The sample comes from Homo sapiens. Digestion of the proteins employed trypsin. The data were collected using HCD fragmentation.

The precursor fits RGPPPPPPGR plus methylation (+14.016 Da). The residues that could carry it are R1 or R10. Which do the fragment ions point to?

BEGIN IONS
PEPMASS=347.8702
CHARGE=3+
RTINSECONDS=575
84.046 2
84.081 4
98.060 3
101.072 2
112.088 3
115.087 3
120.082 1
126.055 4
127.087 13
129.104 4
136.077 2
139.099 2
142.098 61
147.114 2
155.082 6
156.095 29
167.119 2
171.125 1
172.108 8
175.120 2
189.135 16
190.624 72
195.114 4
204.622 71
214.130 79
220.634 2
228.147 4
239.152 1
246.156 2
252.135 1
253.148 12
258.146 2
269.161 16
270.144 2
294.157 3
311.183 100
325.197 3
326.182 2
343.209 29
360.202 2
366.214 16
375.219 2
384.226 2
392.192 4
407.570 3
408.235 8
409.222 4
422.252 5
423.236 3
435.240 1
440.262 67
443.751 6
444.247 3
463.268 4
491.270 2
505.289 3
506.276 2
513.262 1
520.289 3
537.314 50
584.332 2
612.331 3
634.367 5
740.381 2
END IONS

With the modification at R10, the peptide reads RGPPPPPPGR(+14.02). For b4(2+) at 204.622, b2 at 214.130 and b3 at 311.183, R10 gives a match and placement on R1 gives none.

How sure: very strong, 99%
What each peak is: 311.183 -> b3; 214.130 -> b2; 204.622 -> b4(2+); 440.262 -> y4; 537.314 -> y5; 156.095 -> b3(2+); 343.209 -> y3; 189.135 -> y1; 366.214 -> y7(2+); 269.161 -> y5(2+); 127.087 -> int(GP-CO); 253.148 -> b5(2+); 172.108 -> y3(2+); 408.235 -> b4; 155.082 -> int(GP); 422.252 -> y4-H2O; 634.367 -> y6; 195.114 -> int(PP); 228.147 -> y2-H2O; 423.236 -> y4-NH3; 520.289 -> y5-NH3; 325.197 -> y3-H2O; 505.289 -> b5; 294.157 -> b3-NH3; 112.088 -> imm(R-NH3); 584.332 -> b6-H2O; 326.182 -> y3-NH3; 220.634 -> y4(2+); 167.119 -> int(PP-CO); 246.156 -> y2; 171.125 -> y1-H2O; 252.135 -> int(GPP)